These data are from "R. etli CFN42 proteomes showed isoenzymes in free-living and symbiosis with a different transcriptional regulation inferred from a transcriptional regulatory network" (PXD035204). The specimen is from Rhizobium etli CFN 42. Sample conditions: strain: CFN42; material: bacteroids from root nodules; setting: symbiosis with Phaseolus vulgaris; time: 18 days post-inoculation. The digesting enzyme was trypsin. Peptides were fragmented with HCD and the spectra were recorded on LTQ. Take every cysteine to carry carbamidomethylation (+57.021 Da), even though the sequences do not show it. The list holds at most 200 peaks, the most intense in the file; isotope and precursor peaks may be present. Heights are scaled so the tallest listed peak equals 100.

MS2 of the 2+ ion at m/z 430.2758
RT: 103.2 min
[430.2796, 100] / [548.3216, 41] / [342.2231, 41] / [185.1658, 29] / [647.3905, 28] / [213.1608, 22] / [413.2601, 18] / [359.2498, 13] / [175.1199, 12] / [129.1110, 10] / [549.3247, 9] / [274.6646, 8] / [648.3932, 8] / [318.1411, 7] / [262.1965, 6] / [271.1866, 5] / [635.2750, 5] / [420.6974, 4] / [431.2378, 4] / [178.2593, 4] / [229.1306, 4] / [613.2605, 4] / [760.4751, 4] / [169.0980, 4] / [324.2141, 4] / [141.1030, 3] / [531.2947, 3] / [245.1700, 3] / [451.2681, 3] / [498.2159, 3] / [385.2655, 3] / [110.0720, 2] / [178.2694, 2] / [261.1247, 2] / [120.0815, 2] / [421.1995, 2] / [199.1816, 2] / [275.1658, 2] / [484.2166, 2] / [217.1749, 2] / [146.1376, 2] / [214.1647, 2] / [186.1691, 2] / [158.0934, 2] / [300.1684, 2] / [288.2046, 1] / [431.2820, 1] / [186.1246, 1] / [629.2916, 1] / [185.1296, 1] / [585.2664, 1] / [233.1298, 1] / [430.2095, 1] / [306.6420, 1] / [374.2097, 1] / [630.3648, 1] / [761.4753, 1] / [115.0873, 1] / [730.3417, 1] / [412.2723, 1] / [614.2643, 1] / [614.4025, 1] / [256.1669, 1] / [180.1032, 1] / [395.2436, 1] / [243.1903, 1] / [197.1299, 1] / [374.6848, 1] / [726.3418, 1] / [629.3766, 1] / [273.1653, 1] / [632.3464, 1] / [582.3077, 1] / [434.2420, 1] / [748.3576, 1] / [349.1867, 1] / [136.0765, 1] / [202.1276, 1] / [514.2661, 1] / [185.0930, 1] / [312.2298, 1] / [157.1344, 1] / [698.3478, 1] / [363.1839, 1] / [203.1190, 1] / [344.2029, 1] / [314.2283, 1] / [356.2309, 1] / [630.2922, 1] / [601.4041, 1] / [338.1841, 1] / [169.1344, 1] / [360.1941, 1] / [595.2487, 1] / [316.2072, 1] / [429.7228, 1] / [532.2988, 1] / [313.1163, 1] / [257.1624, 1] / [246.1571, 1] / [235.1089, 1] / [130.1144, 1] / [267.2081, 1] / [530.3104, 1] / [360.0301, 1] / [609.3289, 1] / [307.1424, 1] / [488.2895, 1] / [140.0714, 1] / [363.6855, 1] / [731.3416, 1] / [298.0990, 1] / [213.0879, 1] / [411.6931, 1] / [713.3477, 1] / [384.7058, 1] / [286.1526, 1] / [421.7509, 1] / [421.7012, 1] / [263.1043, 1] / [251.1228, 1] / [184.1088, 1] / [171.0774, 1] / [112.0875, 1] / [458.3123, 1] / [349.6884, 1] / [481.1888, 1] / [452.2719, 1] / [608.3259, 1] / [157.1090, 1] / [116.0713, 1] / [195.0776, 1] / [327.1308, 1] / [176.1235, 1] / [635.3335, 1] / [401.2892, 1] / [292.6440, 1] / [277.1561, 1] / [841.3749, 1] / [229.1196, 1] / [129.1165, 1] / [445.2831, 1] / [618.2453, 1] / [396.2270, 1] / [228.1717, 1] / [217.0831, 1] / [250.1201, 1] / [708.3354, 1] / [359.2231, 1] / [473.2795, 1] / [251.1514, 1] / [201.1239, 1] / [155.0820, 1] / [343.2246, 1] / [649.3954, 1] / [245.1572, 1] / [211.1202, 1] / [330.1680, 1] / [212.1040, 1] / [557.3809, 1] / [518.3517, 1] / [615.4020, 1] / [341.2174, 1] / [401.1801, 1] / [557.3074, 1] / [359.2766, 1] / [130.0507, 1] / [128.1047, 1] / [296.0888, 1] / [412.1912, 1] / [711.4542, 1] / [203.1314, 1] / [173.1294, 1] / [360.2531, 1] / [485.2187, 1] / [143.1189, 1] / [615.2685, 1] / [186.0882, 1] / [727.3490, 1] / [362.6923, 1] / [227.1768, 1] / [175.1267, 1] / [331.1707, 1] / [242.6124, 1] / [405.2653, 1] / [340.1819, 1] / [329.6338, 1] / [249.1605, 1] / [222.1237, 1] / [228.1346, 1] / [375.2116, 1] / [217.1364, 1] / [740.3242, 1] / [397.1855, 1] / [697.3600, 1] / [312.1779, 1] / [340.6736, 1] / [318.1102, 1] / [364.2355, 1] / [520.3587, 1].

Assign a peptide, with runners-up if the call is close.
{"VIVPYLR": "confident"}

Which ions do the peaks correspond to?
y1 (175.1199), y2 (288.2046), y3 (451.2681), y4 (548.3216), y4^2 (274.6646), y5 (647.3905), y6 (760.4751), b2 (213.1608), b3 (312.2298), y1-H2O (157.1090), y1-NH3 (158.0934), y3-NH3 (434.2420), y4-H2O (530.3104), y4-NH3 (531.2947), y5-NH3 (630.3648), a2 (185.1658), VP-CO internal (169.1344), VP internal (197.1299), PY-CO internal (233.1298), YL-CO internal (249.1605), PY internal (261.1247), YL internal (277.1561), VPY internal (360.1941), PYL internal (374.2097), IVPY internal (473.2795), imm(R-NH3) (112.0875), imm(Y) (136.0765), y1 isotope (176.1235), a2 isotope (186.1691), b2 isotope (214.1647), y4^2 isotope (275.1658), PYL internal isotope (375.2116), y3 isotope (452.2719), y4-NH3 isotope (532.2988), y4 isotope (549.3247), y5 isotope (648.3932), y5 2nd isotope (649.3954), y6 isotope (761.4753)

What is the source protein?
Probable epoxide hydrolase protein (RHE_CH02414, Q2K7J4), residues 107 to 113.